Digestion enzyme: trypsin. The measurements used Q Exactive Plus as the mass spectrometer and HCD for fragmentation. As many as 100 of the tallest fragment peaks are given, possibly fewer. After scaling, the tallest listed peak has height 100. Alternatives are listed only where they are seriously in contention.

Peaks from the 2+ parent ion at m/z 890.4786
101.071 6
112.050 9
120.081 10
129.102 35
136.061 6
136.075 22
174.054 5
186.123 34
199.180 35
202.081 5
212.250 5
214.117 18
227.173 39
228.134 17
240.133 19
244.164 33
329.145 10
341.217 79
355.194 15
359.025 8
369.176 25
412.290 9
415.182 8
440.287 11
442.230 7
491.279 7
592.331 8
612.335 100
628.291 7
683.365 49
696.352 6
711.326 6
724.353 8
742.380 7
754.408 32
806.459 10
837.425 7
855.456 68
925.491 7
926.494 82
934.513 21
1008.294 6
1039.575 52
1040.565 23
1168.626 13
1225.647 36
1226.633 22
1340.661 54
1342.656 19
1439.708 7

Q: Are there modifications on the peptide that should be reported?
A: No, none.

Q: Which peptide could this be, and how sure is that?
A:
* LLNVDGELATAAPAAEPK (99%)

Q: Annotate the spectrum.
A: y2 +PK = 244.16 | y7 = 683.37 | y8 +A = 754.41 | y9 +T = 855.46 | y10 +A = 926.49 | y11 +L = 1039.58 | y13 +GE = 1225.65 | y14 +D = 1340.66 | b2 +LL = 227.17 | b3 +N = 341.22 | b4 +V = 440.29 | b6 +DG = 612.34 | b9 +ELA = 925.49 | b12 +TAA = 1168.63 | y1-H2O = 129.10 | y3-H2O = 355.19 | b7-NH3 = 724.35 | b8-NH3 = 837.43 | a2 = 199.18 | a4 = 412.29 | internal-NV-CO = 186.12 | internal-NV = 214.12 | internal-LN = 228.13 | internal-AAP = 240.13 | internal-NVD = 329.15 | internal-PAAE = 369.18 | internal-DGEL = 415.18 | internal-LNVD = 442.23

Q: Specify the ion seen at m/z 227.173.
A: Assignment for m/z 227.173: b2, i.e. the first 2 residues (LL), charge 1+.

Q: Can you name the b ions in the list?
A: b2, b3, b4, b6, b9 and b12.